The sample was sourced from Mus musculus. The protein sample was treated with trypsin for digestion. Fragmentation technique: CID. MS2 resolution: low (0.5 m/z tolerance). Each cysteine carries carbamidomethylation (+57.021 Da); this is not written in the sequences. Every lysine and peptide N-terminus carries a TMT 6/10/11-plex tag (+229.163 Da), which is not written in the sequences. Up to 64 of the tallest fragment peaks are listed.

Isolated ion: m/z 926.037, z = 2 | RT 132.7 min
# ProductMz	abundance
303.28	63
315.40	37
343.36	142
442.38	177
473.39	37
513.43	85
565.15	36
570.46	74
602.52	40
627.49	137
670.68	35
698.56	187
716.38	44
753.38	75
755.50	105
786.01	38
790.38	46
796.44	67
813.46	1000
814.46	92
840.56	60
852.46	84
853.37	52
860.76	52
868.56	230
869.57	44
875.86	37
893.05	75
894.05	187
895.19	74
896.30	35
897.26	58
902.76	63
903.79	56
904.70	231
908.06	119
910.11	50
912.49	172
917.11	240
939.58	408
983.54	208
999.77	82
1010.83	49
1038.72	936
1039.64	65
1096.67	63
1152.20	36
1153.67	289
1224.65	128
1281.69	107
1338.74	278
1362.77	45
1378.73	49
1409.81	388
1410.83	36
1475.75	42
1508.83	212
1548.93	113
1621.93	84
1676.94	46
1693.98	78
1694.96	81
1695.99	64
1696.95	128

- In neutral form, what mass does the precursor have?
  1850.059 Da, the result of (m/z minus 1.00728) times 2.

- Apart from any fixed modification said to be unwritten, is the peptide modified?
  No reportable modification.

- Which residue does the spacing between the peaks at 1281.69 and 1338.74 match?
  Here the gap is 57.05, a match for glycine (G) with its residue mass of 57.02.

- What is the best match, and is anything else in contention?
  LVAGGAGLAVPGGLGEQR - 99%

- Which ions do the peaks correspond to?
  y2 = 303.28; a1 = 315.40; b1 = 343.36; b2 = 442.38; b3 = 513.43; b4 = 570.46; y5 = 602.52; b5 = 627.49; b6 = 698.56; y7 = 716.38; b7 = 755.50; y8-NH3 = 796.44; y8 = 813.46; y8 isotope = 814.46; a8 = 840.56; b8 = 868.56; b8 isotope = 869.57; y9 = 912.49; prec-H2O++ = 917.11; b9 = 939.58; y10 = 983.54; b10 = 1038.72; b10 isotope = 1039.64; y11 = 1096.67; y12 = 1153.67; y13 = 1224.65; y14 = 1281.69; y15 = 1338.74; b14 = 1362.77; y16 = 1409.81; y16 isotope = 1410.83; y17 = 1508.83; b16 = 1548.93; b17 = 1676.94

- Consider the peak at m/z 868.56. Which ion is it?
  m/z 868.56 is b8: the first 8 residues (LVAGGAGL), charge 1+.

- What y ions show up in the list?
  y2, y5, y7, y8, y9, y10, y11, y12, y13, y14, y15, y16 and y17.